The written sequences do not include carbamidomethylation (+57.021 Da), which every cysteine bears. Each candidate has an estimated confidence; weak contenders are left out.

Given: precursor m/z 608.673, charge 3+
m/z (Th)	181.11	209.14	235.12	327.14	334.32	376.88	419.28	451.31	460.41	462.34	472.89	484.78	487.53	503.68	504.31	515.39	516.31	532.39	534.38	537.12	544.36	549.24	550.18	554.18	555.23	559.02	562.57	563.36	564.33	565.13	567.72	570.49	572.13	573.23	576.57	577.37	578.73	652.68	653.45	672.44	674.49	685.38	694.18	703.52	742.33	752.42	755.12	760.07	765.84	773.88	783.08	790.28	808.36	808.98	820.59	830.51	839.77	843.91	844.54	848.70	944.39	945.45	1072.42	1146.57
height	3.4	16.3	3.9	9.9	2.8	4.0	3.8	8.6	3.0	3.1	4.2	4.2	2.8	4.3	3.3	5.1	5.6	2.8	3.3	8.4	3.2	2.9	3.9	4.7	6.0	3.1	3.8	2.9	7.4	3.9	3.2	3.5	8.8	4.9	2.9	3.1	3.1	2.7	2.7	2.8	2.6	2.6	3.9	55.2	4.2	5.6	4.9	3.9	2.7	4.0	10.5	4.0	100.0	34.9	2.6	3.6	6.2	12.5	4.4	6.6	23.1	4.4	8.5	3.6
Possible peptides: {"HAPIPHVKPEEESILK": "high, 99%"}
Modifications: none
Formula: C83H134N22O24
Calculated monoisotopic mass: 1822.9941 Da
Matched intensity: 56%
From protein: Ubiquitin ligase-binding protein BUL1 (BUL1, P48524)
Protein positions: 264-279
Protein's organism: Saccharomyces cerevisiae
Order taken from the database: P9-E12, S13-I14, L15-K16
Annotated peaks:
181.11 a2
209.14 b2
327.14 b6++
419.28 b4
460.41 y4
472.89 y8++
516.31 b5
537.12 y9++
703.52 y12++
752.42 b7
760.07 y13++
783.08 b14++
808.36 y14++
843.91 y15++
944.39 y8
945.45 y8 13C
1072.42 y9

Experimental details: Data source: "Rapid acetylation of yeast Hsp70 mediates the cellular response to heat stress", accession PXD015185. Source species: Saccharomyces cerevisiae. Digestion protease: trypsin. MS2 resolution: low (0.5 m/z tolerance).